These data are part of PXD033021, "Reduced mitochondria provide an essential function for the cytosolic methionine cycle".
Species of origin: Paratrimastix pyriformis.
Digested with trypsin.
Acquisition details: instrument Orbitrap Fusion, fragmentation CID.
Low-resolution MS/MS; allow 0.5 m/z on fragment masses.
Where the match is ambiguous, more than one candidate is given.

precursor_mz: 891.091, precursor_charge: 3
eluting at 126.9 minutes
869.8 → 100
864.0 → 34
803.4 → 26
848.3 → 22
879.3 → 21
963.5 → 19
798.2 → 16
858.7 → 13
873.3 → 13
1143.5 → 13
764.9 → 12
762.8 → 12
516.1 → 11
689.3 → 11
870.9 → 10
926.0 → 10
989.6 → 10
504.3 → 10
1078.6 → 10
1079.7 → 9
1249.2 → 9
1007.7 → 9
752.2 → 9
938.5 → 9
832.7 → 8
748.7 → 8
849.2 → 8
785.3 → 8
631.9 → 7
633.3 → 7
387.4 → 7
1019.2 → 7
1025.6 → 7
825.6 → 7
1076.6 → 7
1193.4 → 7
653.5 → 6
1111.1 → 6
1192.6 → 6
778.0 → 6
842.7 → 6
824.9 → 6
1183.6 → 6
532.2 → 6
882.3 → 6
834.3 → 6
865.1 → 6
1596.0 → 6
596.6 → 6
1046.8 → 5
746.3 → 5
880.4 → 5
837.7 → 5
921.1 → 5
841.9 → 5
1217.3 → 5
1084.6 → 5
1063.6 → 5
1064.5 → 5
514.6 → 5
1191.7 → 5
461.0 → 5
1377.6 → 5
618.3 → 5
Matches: {"[TMT6plex]-TWTSQETQADFASWGLETNGGR": 0.90}
Modifications: a TMT 6/10/11-plex tag on the N-terminus
Calculated monoisotopic mass: 2670.2513 Da
Share of listed intensity explained: 24%
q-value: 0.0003
Taxon: Paratrimastix pyriformis
Order not shown by the fragments: T1-T3, S4-T7, A9-D10, T18-G21
Annotated peaks: 504.3 = y5, 633.3 = y6, 746.3 = y7, 803.4 = y8, 989.6 = y9, 1076.6 = y10, 618.3 = b3, 1063.6 = b7, 1191.7 = b8, 1377.6 = b10, 762.8 = b11(2+), 798.2 = b12(2+), 841.9 = b13(2+), 963.5 = b15(2+), 1084.6 = b17(2+), 1249.2 = b21(2+), 926.0 = b14-H2O(2+)